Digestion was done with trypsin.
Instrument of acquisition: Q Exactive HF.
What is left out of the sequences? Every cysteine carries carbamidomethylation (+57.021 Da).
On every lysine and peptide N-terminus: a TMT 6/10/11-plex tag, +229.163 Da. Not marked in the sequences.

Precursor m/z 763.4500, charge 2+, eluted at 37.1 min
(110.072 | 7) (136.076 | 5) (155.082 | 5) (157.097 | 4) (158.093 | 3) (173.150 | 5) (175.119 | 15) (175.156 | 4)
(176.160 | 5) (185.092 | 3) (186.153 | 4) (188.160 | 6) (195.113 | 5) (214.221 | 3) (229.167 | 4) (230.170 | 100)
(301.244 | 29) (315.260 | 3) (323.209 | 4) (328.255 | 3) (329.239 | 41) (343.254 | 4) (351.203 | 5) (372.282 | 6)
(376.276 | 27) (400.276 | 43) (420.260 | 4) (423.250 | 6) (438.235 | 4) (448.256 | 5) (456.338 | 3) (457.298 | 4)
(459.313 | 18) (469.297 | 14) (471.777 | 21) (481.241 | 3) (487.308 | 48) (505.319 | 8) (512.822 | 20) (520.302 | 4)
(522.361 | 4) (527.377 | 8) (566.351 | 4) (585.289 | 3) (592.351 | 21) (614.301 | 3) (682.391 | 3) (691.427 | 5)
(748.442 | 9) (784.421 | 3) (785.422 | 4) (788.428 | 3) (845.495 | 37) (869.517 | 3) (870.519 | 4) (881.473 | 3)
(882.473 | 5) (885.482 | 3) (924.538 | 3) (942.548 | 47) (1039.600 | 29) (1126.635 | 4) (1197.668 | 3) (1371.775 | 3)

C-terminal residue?
Lysine, written K.

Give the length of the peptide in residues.
Residue count: 11.

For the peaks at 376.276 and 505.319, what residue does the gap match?
The observed gap, 129.043, agrees with the residue mass of glutamate (E), 129.043.

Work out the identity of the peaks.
{"230.170": "tag ion", "487.308": "b3", "942.548": "y7", "400.276": "b2", "329.239": "b1", "845.495": "y6", "301.244": "a1", "1039.600": "y8", "376.276": "y1", "592.351": "y3", "471.777": "y7++", "459.313": "a3", "469.297": "b3-H2O", "748.442": "y5", "505.319": "y2", "423.250": "y6++", "372.282": "a2", "195.113": "int. PP", "351.203": "int. PPGV", "448.256": "int. PPPGV", "155.082": "int. PG", "157.097": "int. GV", "1126.635": "y9", "520.302": "y8++", "438.235": "int. PPGVS", "566.351": "b4-H2O", "924.538": "y7-H2O", "1197.668": "y10", "185.092": "int. SP"}

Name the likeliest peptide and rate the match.
VASPPPGVSEK - good

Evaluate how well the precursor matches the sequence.
Error -4.1 ppm vs. calculated m/z 763.4531.

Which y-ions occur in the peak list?
y1, y2, y3, y5, y6, y7, y8, y9 and y10.

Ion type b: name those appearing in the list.
b1, b2 and b3.